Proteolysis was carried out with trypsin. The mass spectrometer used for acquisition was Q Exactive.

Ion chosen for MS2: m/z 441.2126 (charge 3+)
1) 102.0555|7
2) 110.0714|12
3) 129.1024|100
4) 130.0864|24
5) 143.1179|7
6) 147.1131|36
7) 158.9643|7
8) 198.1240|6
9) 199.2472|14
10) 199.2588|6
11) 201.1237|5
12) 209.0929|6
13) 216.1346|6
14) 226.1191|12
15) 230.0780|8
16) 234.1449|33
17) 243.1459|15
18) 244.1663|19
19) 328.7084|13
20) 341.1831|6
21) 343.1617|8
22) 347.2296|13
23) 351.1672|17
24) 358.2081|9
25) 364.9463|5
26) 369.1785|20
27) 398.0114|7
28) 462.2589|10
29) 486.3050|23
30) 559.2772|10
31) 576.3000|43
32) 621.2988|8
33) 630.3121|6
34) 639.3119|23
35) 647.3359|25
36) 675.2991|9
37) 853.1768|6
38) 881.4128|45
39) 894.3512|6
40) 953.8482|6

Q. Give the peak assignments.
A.
y1	147.1131
y2	234.1449
y3	347.2296
y4	462.2589
y5	576.3000
y6	647.3359
b2	243.1459
b6	675.2991
y1-H2O	129.1024
y1-NH3	130.0864
y2-H2O	216.1346
y5-NH3	559.2772
y6-NH3	630.3121
b2-NH3	226.1191
int(NDL)	343.1617
imm. E	102.0555

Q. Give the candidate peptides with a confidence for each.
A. NKTESDANDLSK [almost certain, 99%]

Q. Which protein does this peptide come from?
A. Peptidase, M23 family (TPHV1_80052, A0A0B7GX94, Treponema phagedenis), residues 145 to 156; number of other genes with the same peptide: 1.

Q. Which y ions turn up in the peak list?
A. y1, y2, y3, y4, y5 and y6.